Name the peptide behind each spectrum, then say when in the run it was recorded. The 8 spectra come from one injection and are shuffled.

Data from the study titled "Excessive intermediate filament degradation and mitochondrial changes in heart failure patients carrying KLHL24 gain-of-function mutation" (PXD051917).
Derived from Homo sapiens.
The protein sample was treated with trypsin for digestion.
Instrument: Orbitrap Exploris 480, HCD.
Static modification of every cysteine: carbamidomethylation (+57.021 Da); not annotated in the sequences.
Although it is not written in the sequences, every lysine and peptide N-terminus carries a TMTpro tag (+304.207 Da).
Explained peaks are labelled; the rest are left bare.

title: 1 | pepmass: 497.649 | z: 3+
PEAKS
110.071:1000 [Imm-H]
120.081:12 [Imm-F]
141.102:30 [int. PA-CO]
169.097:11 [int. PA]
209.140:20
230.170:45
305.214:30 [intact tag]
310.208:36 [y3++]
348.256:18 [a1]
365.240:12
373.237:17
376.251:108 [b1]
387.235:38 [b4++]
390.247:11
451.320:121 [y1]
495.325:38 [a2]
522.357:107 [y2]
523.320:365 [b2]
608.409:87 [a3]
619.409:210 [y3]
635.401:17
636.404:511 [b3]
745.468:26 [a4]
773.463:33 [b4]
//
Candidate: AFLHVPAK
Match probability: 0.99
Eluted at 88.6 min

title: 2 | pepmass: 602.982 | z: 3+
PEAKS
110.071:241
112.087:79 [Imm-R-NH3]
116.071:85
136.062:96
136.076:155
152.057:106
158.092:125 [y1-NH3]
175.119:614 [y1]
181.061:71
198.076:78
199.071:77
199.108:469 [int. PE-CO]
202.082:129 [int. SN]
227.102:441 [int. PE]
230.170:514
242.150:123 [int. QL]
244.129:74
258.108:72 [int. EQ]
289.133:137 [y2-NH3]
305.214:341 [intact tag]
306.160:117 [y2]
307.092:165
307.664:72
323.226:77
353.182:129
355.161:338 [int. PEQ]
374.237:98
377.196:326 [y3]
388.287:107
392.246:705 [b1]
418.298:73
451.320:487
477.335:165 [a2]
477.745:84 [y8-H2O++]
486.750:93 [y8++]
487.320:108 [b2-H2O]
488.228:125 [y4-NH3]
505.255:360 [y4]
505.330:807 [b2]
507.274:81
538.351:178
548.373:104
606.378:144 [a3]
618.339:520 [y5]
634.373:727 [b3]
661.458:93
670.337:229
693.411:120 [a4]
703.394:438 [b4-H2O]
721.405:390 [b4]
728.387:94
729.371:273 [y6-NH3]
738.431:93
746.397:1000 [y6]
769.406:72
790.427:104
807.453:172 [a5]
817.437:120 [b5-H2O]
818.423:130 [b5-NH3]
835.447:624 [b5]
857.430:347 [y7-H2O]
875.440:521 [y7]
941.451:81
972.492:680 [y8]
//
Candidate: SLESNPEQLQAMR
Match probability: 0.99
Eluted at 79.8 min

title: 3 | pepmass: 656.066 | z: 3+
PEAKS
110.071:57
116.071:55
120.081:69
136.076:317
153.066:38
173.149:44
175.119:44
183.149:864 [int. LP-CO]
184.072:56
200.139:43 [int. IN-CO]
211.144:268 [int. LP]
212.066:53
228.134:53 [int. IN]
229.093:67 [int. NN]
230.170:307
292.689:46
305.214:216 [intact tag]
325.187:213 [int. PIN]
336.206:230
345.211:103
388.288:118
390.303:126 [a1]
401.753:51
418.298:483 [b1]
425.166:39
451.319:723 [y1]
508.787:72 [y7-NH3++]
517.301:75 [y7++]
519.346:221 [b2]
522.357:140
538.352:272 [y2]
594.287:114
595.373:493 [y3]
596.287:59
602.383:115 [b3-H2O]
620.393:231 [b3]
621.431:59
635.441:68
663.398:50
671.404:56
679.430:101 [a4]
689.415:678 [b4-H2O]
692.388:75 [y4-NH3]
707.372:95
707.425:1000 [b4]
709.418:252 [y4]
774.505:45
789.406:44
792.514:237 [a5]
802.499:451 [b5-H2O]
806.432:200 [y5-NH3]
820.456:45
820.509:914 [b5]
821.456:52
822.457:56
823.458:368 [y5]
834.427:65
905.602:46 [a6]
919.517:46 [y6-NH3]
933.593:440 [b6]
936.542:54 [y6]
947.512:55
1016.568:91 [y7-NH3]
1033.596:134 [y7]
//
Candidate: ITTSLLPINNGSK
Match probability: 0.99
Eluted at 107.7 min

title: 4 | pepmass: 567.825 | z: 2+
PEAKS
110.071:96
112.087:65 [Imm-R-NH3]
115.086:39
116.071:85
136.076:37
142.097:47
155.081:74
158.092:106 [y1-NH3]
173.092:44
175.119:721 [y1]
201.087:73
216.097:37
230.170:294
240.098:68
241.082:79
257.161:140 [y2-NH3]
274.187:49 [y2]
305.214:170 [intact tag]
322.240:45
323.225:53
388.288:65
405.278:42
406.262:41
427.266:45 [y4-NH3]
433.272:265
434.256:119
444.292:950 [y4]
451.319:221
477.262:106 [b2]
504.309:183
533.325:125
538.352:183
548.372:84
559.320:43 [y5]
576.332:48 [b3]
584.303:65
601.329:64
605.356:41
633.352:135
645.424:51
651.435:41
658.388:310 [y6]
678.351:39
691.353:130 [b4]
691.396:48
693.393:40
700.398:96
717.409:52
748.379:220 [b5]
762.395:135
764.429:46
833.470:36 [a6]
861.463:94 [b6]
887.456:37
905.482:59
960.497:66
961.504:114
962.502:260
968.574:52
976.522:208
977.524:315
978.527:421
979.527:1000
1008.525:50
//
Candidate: GDVDGLVR
Match probability: 0.99
Eluted at 70.0 min

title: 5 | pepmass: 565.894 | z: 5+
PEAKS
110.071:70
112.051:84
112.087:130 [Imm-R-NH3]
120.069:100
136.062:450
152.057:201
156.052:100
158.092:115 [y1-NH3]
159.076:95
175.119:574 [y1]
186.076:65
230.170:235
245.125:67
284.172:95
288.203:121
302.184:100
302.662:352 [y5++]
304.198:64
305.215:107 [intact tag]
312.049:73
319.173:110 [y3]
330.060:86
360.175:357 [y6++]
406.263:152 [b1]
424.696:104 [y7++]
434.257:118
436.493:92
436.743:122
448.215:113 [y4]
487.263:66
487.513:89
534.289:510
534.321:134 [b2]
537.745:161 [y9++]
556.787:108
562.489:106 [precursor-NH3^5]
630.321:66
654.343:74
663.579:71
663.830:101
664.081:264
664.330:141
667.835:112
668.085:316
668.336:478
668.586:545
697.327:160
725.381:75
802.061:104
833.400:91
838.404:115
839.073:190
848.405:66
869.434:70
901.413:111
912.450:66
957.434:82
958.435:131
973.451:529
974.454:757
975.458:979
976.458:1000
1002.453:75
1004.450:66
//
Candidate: TQSNNAENKRPEEDRESGR
Match probability: 0.99
Eluted at 40.6 min

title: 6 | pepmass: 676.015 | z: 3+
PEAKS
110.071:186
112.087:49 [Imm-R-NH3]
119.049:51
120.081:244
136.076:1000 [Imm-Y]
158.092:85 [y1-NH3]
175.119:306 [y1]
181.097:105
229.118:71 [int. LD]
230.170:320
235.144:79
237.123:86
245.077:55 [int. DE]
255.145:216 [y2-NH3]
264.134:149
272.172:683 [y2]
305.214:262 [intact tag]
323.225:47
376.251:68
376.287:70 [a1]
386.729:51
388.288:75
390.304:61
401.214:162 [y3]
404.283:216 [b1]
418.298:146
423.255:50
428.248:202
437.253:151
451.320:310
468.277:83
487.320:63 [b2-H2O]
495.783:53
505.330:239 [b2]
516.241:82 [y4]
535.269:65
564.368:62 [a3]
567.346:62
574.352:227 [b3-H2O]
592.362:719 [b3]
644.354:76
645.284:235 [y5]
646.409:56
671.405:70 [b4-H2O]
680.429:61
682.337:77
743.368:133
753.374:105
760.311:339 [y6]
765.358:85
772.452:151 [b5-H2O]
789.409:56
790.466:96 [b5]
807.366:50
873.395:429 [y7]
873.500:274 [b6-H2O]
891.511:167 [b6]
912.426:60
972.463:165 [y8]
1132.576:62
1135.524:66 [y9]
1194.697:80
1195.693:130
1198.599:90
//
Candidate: VTSPTTYVLDEDEPR
Match probability: 0.99
Eluted at 91.7 min

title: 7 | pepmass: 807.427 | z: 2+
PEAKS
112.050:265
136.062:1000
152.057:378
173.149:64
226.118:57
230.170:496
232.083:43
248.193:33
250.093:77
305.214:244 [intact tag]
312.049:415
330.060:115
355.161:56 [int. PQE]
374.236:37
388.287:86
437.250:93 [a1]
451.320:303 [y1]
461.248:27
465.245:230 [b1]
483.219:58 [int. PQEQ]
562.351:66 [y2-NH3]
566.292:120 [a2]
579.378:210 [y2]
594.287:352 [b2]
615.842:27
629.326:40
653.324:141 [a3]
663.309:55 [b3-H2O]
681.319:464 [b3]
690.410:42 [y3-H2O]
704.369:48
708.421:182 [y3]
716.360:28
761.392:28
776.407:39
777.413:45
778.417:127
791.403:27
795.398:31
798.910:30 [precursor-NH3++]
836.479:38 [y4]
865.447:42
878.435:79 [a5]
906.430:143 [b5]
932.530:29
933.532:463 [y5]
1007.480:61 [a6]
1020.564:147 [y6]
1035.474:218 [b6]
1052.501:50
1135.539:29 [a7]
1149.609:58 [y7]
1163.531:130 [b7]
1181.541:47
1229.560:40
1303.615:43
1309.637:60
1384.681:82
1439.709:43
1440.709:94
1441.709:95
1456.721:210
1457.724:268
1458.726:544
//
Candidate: CESPQEQK
Match probability: 0.99
Eluted at 51.9 min

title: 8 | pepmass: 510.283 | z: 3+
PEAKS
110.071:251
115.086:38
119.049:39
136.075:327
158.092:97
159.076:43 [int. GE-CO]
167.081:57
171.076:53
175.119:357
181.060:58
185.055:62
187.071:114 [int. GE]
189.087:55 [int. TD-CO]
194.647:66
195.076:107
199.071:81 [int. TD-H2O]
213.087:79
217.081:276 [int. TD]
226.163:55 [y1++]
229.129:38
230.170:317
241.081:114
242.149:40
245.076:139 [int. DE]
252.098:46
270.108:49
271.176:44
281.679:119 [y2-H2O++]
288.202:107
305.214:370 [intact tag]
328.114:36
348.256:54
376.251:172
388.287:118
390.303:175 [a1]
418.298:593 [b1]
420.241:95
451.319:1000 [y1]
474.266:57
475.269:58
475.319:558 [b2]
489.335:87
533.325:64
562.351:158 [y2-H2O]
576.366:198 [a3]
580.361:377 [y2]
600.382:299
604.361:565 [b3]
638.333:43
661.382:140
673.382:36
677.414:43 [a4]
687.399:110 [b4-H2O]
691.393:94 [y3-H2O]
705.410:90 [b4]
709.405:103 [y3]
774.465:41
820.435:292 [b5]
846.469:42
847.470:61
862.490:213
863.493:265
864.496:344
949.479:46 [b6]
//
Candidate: LGETDEEK
Match probability: 0.99
Eluted at 68.0 min